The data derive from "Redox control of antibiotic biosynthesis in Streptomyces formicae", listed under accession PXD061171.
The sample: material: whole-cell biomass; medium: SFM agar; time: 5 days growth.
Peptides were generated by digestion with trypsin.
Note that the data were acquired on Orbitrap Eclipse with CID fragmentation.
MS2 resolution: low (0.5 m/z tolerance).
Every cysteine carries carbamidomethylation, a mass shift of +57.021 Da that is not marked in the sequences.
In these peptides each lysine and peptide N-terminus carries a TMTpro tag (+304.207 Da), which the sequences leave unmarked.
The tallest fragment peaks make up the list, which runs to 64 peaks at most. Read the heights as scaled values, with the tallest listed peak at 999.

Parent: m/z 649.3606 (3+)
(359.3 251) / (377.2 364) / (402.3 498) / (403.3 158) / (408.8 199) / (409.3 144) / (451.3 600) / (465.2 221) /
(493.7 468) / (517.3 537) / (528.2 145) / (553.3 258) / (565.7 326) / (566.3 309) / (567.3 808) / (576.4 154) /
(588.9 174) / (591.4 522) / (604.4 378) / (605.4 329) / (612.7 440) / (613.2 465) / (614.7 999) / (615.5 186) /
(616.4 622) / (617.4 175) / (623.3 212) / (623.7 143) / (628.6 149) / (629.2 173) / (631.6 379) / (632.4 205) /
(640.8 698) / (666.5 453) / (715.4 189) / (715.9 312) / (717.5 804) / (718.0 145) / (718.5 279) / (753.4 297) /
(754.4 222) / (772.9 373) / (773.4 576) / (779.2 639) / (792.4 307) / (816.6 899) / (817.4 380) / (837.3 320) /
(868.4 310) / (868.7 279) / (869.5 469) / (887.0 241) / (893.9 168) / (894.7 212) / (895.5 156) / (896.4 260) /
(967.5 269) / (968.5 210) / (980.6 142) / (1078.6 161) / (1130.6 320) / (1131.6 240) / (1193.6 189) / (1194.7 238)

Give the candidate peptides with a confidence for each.
AEVLVYVDHVDGAVR
Confidence: very strong, 99%

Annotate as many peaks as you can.
377.2: y7++
402.3: y4
403.3: y4 13C
517.3: y5
565.7: y10++
576.4: a3
604.4: b3
616.4: y6
617.4: y6 13C
715.4: b10++
717.5: b4
753.4: y7
773.4: b11++
816.6: b5
817.4: b5 13C
837.3: b13++
868.4: y8
887.0: b14++
967.5: y9
968.5: y9 13C
1078.6: b7
1130.6: y10
1131.6: y10 13C
1193.6: b8